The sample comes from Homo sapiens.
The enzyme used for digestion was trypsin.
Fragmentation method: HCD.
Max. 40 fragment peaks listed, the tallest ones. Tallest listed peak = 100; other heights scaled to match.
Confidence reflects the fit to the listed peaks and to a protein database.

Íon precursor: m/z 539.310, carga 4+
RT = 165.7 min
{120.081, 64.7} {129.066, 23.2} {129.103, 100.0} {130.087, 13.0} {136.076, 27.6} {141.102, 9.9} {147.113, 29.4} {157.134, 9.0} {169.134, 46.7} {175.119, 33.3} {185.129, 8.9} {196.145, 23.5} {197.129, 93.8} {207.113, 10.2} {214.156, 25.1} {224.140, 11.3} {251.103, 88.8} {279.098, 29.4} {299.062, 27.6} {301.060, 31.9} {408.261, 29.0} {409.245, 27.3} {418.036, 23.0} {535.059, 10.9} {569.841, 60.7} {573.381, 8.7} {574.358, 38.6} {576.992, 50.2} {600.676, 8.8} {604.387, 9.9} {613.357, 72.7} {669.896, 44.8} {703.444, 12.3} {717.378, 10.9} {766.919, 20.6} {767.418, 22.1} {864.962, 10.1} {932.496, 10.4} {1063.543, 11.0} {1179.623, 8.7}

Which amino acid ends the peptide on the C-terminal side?
The residue is lysine (K).

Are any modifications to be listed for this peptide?
No, none.

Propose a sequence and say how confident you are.
- QILAPVVKEIMDDKSLNIK 99%

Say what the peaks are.
147.113 [y1] | 574.358 [y5] | 409.245 [y7^2] | 932.496 [y8] | 1063.543 [y9] | 717.378 [y12^2] | 766.919 [y13^2] | 576.992 [y15^3] | 600.676 [y16^3] | 129.103 [y1-18] | 130.087 [y1-17] | 224.140 [b2-18] | 408.261 [b4-18] | 604.387 [b6-18] | 703.444 [b7-18] | 214.156 [a2] | 535.059 [precursor-17^4] | 767.418 [y13^2 iso1]

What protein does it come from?
Ras GTPase-activating-like protein IQGAP1 (IQGAP1, P46940), residues 1070 to 1088.

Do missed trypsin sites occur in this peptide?
2 altogether: after K8 and K14.